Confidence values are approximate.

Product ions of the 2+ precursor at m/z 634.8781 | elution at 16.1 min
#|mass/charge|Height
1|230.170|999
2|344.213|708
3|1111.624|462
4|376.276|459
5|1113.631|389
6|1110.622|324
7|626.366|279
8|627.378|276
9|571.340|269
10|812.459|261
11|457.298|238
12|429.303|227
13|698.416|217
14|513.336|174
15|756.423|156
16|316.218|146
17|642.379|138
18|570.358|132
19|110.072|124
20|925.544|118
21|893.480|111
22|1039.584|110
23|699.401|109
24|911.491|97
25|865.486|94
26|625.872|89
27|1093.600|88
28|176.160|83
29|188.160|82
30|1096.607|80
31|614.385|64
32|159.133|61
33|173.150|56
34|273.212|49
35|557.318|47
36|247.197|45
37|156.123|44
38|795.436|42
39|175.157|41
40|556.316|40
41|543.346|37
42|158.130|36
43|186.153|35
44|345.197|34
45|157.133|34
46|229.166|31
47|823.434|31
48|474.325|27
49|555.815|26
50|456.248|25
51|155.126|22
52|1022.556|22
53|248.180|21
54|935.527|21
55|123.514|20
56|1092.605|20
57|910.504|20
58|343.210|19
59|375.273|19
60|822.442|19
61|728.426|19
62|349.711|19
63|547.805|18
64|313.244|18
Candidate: (+229.16)-NINAGGHK(+229.16) (confidence 99%)
PTMs: a TMT 6/10/11-plex tag on the N-terminus and a TMT 6/10/11-plex tag on K8; Monoisotopic mass: 1267.7403 Da; Precursor error: +1.1 ppm; Measured neutral mass: 1267.742 Da
Identified fragments:
m/z 376.276: y1
m/z 513.336: y2
m/z 570.358: y3
m/z 627.378: y4
m/z 698.416: y5
m/z 349.711: y5 2+
m/z 812.459: y6
m/z 925.544: y7
m/z 344.213: b1
m/z 457.298: b2
m/z 571.340: b3
m/z 642.379: b4
m/z 699.401: b5
m/z 756.423: b6
m/z 893.480: b7
m/z 795.436: y6-NH3
m/z 316.218: a1
m/z 429.303: a2
m/z 543.346: a3
m/z 614.385: a4
m/z 728.426: a6
m/z 865.486: a7
m/z 625.872: parent-H2O 2+
m/z 626.366: parent-NH3 2+
m/z 110.072: imm(H)
m/z 230.170: whole tag

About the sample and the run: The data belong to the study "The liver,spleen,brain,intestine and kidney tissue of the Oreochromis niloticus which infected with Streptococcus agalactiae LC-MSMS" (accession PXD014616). Biological source: Oreochromis niloticus niloticus. Recorded for this sample: fraction: 5. Protease: trypsin. The instrument was Q Exactive, and the fragmentation method was HCD.